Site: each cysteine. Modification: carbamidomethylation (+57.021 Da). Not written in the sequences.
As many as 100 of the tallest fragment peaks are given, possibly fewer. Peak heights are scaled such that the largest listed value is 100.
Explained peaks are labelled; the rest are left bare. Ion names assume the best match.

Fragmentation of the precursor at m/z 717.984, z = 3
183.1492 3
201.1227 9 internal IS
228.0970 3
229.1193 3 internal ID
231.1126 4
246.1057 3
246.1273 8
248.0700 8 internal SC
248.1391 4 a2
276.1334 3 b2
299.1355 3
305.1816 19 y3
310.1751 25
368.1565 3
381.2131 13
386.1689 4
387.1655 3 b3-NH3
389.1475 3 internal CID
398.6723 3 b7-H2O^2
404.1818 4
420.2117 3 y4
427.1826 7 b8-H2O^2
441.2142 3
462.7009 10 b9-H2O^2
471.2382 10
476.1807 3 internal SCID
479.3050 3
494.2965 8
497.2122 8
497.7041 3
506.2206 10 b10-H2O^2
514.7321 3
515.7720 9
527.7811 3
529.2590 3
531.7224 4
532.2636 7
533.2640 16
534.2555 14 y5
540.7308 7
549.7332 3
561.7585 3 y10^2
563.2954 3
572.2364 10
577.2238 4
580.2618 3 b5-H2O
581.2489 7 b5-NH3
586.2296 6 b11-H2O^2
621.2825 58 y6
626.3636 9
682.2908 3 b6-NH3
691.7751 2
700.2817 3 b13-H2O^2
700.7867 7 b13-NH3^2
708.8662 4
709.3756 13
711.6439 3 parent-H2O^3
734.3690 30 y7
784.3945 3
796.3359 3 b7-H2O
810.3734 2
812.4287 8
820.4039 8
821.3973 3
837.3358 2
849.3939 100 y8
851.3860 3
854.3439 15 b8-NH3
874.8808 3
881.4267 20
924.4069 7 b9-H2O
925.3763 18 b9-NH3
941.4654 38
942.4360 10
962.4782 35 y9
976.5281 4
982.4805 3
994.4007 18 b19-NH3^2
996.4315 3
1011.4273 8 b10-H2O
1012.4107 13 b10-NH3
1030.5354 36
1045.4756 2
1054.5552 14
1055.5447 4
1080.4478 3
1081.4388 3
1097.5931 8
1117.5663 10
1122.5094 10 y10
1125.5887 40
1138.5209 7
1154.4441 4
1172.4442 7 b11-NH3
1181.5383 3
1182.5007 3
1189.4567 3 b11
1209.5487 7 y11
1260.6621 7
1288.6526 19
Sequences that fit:
#1 QFQGHTDGASCIDISNDGTK selected as M+1 - 0.90
Formula: C87H135N27O35S; Explained intensity: 50%; Observed mass: 2150.930 Da (M+1 peak)

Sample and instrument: Sample origin: Homo sapiens. The sample: material: cell lysate tryptic digest; method: 1D RP UHPLC-MS/MS, 600 min gradient. Proteolytic enzyme: trypsin. Fragment ions were generated by HCD.